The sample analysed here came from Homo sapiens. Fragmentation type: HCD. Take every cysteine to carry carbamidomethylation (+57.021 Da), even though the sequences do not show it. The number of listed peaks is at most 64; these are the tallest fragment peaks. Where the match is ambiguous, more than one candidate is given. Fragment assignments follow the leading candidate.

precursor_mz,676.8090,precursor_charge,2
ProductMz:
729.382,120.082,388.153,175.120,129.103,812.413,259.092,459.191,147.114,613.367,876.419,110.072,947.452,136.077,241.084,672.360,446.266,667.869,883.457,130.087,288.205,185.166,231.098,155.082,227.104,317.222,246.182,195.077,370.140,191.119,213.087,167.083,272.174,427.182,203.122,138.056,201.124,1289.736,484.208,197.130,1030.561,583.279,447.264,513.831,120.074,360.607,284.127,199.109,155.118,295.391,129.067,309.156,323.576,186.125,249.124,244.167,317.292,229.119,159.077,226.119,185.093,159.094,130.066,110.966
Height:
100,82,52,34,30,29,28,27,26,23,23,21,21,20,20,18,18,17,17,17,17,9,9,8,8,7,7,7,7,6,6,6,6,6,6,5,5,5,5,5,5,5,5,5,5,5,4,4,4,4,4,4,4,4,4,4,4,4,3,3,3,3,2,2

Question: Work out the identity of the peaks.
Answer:
- y7, 729.382
- Imm-F, 120.082
- b3-H2O, 388.153
- y1-H2O, 129.103
- b2, 259.092
- b4-H2O, 459.191
- y1, 147.114
- y8, 876.419
- y9, 947.452
- b2-H2O, 241.084
- y6, 672.360
- y4, 446.266
- y9-CH4SO, 883.457
- y1-NH3, 130.087
- a2, 231.098
- int(GP), 155.082
- int(PE), 227.104
- y3, 317.222
- y2, 246.182
- int(PEEA), 427.182
- int(GPE), 284.127
- int(PE-CO), 199.109

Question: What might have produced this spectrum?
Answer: EEFAM[+15.9949]GPEEAVK
Conf.: 99%
Lower-ranked matches: none

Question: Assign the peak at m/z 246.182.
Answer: The m/z 246.182 peak is y2, meaning the last 2 residues (VK), charge 1+.